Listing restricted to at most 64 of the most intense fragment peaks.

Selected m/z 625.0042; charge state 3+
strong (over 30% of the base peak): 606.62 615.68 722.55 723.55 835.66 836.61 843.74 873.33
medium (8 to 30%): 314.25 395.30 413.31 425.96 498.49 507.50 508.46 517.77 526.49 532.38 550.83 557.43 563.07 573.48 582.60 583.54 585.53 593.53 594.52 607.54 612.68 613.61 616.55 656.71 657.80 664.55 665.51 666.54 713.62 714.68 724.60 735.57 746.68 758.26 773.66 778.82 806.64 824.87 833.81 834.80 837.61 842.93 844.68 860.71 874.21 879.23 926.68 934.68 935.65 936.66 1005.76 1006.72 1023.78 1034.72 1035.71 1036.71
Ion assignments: 573.48: y5 | 746.68: y13^2 | 873.33: y16^2 | 425.96: b8^2 | 507.50: b9^2 | 550.83: b10^2
Rank 1: KPGVPYAHYSSLVDLAR
Certainty: very high
Chemical formula: C86H133N23O24
Calculated monoisotopic mass: 1871.9894 Da
Error: +0.7 ppm
Matched intensity: 11%
Backbone bonds with an ion: 6 of 16
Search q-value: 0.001
Observed mass: 1871.991 Da
Order not fixed by the main ion series: P2-V4, P5-H8, S11-L12, V13-R17

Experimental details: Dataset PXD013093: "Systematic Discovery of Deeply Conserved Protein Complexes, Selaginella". Sample: Selaginella moellendorffii. Sample conditions: run type: fraction series; material: green tissue; extract: native protein extract, size exclusion chromatography; fraction: SEC fraction 26. Digestion of the proteins employed trypsin. What were the spectra measured on? Orbitrap Fusion Lumos. Fragment m/z values are accurate only to about 0.5.